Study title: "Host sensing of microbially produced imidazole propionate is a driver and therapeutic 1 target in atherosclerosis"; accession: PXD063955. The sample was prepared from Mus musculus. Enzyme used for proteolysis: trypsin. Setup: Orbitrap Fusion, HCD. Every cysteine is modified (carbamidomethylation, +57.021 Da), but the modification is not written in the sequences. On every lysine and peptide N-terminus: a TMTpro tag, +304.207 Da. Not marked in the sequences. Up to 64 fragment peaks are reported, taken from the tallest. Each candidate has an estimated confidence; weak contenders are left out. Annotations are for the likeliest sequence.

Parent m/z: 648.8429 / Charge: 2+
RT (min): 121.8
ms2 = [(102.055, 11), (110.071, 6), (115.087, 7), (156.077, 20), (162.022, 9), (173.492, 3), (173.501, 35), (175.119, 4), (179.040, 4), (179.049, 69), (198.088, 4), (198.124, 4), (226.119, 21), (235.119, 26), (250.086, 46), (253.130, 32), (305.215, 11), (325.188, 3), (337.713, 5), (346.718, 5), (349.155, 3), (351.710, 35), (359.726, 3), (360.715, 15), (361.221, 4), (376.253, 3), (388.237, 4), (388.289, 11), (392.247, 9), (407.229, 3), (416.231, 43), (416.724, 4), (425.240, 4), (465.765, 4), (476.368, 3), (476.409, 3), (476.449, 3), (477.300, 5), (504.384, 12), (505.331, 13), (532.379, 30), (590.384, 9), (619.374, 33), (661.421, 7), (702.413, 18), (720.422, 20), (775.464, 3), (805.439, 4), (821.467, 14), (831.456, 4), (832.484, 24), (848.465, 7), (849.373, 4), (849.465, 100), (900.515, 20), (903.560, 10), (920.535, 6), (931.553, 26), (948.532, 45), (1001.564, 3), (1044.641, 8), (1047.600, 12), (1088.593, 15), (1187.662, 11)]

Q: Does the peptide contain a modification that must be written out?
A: Nope.

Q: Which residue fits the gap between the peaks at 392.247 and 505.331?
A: A difference of 113.084 is observed; it matches leucine or isoleucine (L/I), residue mass 113.084.

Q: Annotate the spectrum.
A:
102.055,imm. E
179.049,y_1
250.086,y_2
305.215,tag ion
349.155,y_3
392.247,b_1
505.331,b_2
619.374,b_3
702.413,b_4-H2O
720.422,b_4
821.467,a_5
831.456,b_5-H2O
849.465,b_5
920.535,a_6
948.532,b_6
1047.600,b_7

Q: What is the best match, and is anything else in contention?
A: SINTEVVAC
Posterior probability: 99%
Alternative assignments: none

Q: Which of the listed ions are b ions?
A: b1, b2, b3, b4, b5, b6 and b7.

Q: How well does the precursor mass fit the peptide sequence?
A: Since the calculated m/z is 648.8431, the error works out to -0.3 ppm.